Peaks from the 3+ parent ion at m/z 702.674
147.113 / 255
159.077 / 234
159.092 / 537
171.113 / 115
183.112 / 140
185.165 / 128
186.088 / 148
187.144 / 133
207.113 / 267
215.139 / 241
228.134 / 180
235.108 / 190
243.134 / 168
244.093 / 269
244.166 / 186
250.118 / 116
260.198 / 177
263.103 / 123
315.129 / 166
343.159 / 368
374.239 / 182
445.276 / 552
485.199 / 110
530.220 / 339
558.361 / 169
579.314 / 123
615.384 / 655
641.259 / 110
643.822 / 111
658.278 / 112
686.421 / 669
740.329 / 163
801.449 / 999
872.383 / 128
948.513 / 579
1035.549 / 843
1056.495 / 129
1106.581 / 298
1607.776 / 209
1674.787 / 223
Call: GTNAE(+57.02)GAVDQASFDAGIANIK
P(correct): 65%
Measured neutral mass: 2105.000 Da
Fragment matches: 147.113 y1; 159.077 b2; 171.113 internal AV; 186.088 internal NA; 207.113 internal SF-CO; 228.134 internal NI; 235.108 internal SF; 244.093 internal E(+57.02)G; 260.198 y2; 263.103 internal FD; 315.129 internal AE(+57.02)G; 343.159 internal VDQ; 374.239 y3; 445.276 y4; 530.220 b5; 558.361 y5; 615.384 y6; 641.259 b7-NH3; 658.278 b7; 686.421 y7; 740.329 b8-NH3; 801.449 y8; 872.383 b9; 948.513 y9; 1035.549 y10; 1106.581 y11

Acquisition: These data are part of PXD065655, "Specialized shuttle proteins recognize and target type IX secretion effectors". Taxonomy: Flavobacterium johnsoniae. Sample conditions: strain: CJ1827 (streptomycin-resistant derivative of ATCC 17061); material: cell lysate; medium: Casitone Yeast Extract (CYE); extract: anti-GFP co-immunoprecipitation after DSSO cross-linking. Protease: trypsin. MS used: Q Exactive Plus. Fragment peaks have been charge-reduced to 1+ wherever their charge could be determined.